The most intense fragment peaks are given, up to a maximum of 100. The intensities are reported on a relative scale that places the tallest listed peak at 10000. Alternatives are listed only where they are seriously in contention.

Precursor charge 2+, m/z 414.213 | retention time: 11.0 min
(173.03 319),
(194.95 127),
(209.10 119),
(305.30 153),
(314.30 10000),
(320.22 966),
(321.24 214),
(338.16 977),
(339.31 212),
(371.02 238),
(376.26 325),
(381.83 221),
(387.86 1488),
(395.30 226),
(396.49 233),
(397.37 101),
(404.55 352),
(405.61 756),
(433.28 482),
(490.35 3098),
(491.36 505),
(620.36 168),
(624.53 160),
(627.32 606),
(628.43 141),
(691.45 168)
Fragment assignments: 314.30 -> y7^2, 320.22 -> b3-18, 338.16 -> b3, 376.26 -> y4, 395.30 -> b4, 433.28 -> y5, 490.35 -> y6, 491.36 -> y6 iso1, 627.32 -> y7, 628.43 -> y7 iso1
What it could be: {"SIHGGSGGR": "near certain, 99%"}
Mods: none; Elemental formula: C32H54N14O12; Calculated monoisotopic mass: 826.4046 Da; Matched intensity: 78%; Cleavages seen: 4 of 8; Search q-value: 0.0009; Protein match: Keratin, type I cytoskeletal 19 (KRT19, P08727); Taxon: Homo sapiens; Precursor neutral mass: 826.411 Da; Order not shown by the fragments: S1-I2, S6-R9

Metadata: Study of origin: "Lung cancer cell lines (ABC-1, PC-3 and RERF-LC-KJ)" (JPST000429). Sampled organism(s): Homo sapiens. Sample conditions: strain: ABC-1; material: cells; health: lung adenocarcinoma. Digestion of the proteins employed trypsin. Peptides were fragmented with CID and the spectra were recorded on LTQ Orbitrap. Fragment tolerance: 0.5 m/z.